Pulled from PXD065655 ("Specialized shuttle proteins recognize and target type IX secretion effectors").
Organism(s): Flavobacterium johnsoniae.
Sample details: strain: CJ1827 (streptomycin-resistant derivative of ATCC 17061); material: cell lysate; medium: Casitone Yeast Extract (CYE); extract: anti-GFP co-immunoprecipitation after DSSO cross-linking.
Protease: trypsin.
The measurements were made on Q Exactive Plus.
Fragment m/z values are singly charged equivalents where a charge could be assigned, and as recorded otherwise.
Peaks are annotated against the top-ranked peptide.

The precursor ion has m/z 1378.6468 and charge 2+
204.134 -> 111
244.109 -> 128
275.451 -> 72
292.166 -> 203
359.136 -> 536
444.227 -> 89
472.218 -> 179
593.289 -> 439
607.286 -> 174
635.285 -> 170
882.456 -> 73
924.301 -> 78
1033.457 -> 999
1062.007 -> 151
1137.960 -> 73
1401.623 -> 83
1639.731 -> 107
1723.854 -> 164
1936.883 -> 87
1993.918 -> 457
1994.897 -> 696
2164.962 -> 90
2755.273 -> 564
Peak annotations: 1033.457: y9 | 359.136: b3 | 1993.918: y18 | 593.289: y5 | 292.166: int(YK) | 472.218: b4 | 607.286: a5 | 635.285: b5 | 1723.854: b15 | 244.109: b2 | 204.134: y2 | 1639.731: y14 | 444.227: a4
Peptide call: GWDLYKPASVYNESLPDNNPYEGK
Confidence: probable
Close rivals: none
Formula: C125H178N30O41 | Cleavages seen: 9 of 23 | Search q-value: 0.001 | From protein: Predicted pyrophosphatase or phosphodiesterase, AlkP superfamily (SAMN05444388_102662, A0A1M5JRF8) | Protein positions: 209-232 | Protein's organism: Flavobacterium johnsoniae | Observed mass: 2755.279 Da | Stretches of unproven order: G1-W2, P7-V10, Y11-L15, P16-N19, P20-E22, G23-K24